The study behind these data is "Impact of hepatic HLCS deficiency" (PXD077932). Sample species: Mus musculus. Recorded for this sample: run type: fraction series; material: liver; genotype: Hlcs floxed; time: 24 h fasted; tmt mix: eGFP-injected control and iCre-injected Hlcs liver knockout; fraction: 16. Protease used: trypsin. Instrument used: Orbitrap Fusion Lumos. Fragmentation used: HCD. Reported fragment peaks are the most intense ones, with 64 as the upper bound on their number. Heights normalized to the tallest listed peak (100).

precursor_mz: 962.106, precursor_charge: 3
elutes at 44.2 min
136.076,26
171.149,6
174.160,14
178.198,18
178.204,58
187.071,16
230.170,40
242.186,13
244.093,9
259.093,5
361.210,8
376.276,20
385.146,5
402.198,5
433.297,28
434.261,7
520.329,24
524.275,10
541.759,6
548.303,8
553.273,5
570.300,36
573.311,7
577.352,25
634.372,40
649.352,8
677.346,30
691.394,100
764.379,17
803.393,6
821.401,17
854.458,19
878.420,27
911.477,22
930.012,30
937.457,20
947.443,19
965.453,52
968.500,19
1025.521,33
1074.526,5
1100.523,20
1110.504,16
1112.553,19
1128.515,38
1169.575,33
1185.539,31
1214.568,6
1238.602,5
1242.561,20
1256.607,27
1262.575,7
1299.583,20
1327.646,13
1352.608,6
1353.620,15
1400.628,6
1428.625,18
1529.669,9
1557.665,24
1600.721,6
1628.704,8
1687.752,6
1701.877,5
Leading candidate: [+229.1629]-GFGGESGGSYGGGEEASGSGGGYGGGSGK[+229.1629] (0.99)
Molecular formula: C114[13C]8H180N32[15N]2O47
Monoisotopic mass: 2883.2949 Da
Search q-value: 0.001
Protein's organism: Homo sapiens
Precursor neutral mass: 2883.296 Da
Stretches of unproven order: G1-F2
Peaks accounted for: 691.394 -> y6; 965.453 -> b9; 634.372 -> y5; 230.170 -> whole tag; 1128.515 -> b10; 1169.575 -> y12; 1025.521 -> y10; 1185.539 -> b11; 677.346 -> b5; 433.297 -> y2; 1256.607 -> y13; 878.420 -> b8; 136.076 -> Imm-Y; 577.352 -> y4; 520.329 -> y3; 1557.665 -> b15; 911.477 -> y8; 1299.583 -> b13; 1100.523 -> a10; 376.276 -> y1; 937.457 -> a9; 1242.561 -> b12; 1112.553 -> y11; 968.500 -> y9; 947.443 -> b9-18; 854.458 -> y7; 1428.625 -> b14; 764.379 -> b6; 821.401 -> b7; 187.071 -> internal GE; 1110.504 -> b10-18; 1327.646 -> y14; 1529.669 -> a15; 244.093 -> internal GGE; 548.303 -> b4; 649.352 -> a5; 1628.704 -> b16; 434.261 -> b2; 1214.568 -> a12; 803.393 -> b7-18; 1400.628 -> a14; 259.093 -> internal EE; 1238.602 -> y13-18